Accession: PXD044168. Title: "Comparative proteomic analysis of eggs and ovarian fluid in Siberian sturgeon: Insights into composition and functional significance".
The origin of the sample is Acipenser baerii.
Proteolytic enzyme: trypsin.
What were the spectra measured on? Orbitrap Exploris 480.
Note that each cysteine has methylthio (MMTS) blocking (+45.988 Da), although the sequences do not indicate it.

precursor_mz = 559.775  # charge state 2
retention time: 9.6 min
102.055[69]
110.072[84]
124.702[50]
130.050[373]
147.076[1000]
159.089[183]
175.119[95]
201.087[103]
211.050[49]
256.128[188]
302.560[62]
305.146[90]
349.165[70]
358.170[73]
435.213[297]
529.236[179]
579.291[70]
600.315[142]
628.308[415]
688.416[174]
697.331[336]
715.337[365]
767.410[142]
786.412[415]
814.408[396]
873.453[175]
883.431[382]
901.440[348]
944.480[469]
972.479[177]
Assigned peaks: {"y1+": 147.076, "y3+": 305.146, "b5+": 529.236, "b6+": 628.308, "b7+": 715.337, "b7++": 358.170, "b8+": 814.408, "b9+": 901.440, "b10+": 972.479, "y1-NH3+": 130.050, "y2-NH3+": 201.087, "b7-H2O+": 697.331, "b7-H2O++": 349.165, "b9-H2O+": 883.431, "a6+": 600.315, "a8+": 786.412, "a10+": 944.480, "Imm-E": 102.055}
Shortlist:
- RADEGVSVSAQ (prob. 0.99)
Calculated mass: 1117.5364 Da; Bond coverage: 6 of 10; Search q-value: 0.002; Cleavage: one end was not made by the enzyme